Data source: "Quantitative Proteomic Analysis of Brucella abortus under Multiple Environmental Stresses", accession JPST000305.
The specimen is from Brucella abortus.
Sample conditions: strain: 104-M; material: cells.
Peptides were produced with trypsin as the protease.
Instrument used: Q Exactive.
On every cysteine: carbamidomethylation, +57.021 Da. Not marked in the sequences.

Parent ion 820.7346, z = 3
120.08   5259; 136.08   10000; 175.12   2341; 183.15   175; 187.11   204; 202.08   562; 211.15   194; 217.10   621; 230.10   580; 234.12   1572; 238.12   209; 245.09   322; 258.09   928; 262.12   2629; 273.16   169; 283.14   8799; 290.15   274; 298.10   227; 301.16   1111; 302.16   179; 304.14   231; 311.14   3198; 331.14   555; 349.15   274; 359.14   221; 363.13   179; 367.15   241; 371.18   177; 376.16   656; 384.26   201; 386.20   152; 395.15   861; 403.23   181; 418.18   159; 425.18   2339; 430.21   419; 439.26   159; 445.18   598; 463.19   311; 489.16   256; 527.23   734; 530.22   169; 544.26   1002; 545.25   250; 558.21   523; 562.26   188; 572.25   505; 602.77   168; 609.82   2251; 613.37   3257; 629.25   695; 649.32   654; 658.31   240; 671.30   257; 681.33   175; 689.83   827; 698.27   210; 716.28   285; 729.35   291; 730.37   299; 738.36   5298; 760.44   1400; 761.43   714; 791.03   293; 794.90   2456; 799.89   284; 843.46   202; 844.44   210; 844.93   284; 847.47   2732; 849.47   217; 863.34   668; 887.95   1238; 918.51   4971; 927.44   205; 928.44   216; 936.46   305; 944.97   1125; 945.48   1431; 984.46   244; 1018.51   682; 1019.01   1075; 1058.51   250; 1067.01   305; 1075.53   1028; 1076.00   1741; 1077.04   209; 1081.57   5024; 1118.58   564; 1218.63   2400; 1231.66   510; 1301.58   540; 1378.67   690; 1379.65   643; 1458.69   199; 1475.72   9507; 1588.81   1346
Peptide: YFNFNSVLPCHYASFPIIDR (firm)
Modifications: only the fixed ones | Elemental formula: C116H162N28O30S | Theoretical neutral mass: 2459.1732 Da | Precursor mass error: +3.5 ppm | Matched intensity: 86% | Bonds covered: 17 of 19 | Protein match: UPF0173 metal-dependent hydrolase BruAb2_0628 (BruAb2_0628, Q577Z5) | Species: Brucella abortus
Ion assignments:
136.08  Y immonium
1475.72  y12+
283.14  a2+
738.36  y12++
120.08  F immonium
1081.57  y9+
918.51  y8+
613.37  y5+
311.14  b2+
847.47  y7+
262.12  internal FN
794.90  y13++
1218.63  y10+
175.12  y1+
425.18  b3+
609.82  y10++
234.12  internal FN-CO
945.48  y16++ isotope
760.44  y6+
1588.81  y13+
887.95  y15++
944.97  y16++
1019.01  y17++ isotope
1075.53  y18++
544.26  a4+
258.09  internal PC
395.15  internal PCH
689.83  y11++
629.25  internal PCHYA
1378.67  y11+
1018.51  y17++
376.16  internal NFN
230.10  internal PC-CO
202.08  internal NS
331.14  internal FNS-H2O
558.21  internal PCHY
572.25  b4+
463.19  internal NFNS
936.46  y16-NH3++
1067.01  y18-NH3++
729.35  y12-H2O++
716.28  internal PCHYAS
844.93  y14++ isotope
290.15  y2+
349.15  internal FNS
298.10  internal CH
844.44  y14++
187.11  internal SV
1458.69  y12-NH3+
211.15  internal LP
403.23  y3+
371.18  internal LPC
183.15  internal LP-CO
681.33  y11-NH3++
439.26  internal PIID